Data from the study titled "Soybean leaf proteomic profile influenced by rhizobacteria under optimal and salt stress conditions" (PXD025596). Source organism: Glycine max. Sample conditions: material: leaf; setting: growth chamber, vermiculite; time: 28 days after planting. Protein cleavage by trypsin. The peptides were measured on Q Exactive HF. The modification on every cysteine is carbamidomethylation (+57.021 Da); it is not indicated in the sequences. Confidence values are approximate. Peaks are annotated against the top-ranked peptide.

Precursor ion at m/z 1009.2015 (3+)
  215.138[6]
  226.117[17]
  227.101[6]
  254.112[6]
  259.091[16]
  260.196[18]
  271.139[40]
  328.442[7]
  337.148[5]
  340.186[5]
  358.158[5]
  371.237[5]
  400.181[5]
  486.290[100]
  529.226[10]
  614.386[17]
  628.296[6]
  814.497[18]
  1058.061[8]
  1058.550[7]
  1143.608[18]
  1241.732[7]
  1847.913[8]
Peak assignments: 260.196: y2, 486.290: y4, 614.386: y5, 814.497: y7, 1241.732: y11, 1847.913: y16, 1058.061: y19 2+, 271.139: b3, 400.181: b4, 529.226: b5, 628.296: b6, 254.112: b3-NH3, 227.101: int PE, 259.091: int EE, 340.186: int PEL, 358.158: int VEE
Suggested sequence: NGVEEVLGLGPLSDFEQQGLESLKPELK, highly likely
Mods: none; Chemical formula: C134H217N33O46; Monoisotopic mass: 3024.5655 Da; Explained intensity: 81%; Cleavages seen: 11 of 27; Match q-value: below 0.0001; Precursor neutral mass: 3024.583 Da; Residues the ladder does not order: N1-V3, L7-L9, G10-L12, S13-Q17, Q18-E21, S22-L23, P25-E26, L27-K28